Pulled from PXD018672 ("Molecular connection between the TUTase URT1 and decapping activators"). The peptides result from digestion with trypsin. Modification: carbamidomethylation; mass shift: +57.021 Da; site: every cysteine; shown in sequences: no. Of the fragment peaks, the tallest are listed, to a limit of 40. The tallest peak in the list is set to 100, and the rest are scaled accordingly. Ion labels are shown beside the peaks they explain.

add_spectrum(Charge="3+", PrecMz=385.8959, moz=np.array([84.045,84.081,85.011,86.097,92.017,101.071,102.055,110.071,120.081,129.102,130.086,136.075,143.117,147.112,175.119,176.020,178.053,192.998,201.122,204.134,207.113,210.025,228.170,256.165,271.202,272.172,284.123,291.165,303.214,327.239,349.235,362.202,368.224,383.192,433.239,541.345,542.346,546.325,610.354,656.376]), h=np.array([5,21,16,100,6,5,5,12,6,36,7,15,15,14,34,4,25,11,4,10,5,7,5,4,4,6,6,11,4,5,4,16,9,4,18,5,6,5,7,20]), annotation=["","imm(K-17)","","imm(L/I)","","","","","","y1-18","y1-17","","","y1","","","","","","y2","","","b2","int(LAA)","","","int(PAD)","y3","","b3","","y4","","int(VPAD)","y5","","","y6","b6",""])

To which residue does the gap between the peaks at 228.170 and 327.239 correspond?
The difference is 99.069, which corresponds to valine (V), residue mass 99.068.

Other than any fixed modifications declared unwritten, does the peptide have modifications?
No reportable modification.

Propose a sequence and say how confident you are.
VKVPADLAASGK [very strong, 99%]

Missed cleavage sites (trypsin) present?
1, on the C-terminal side of K2.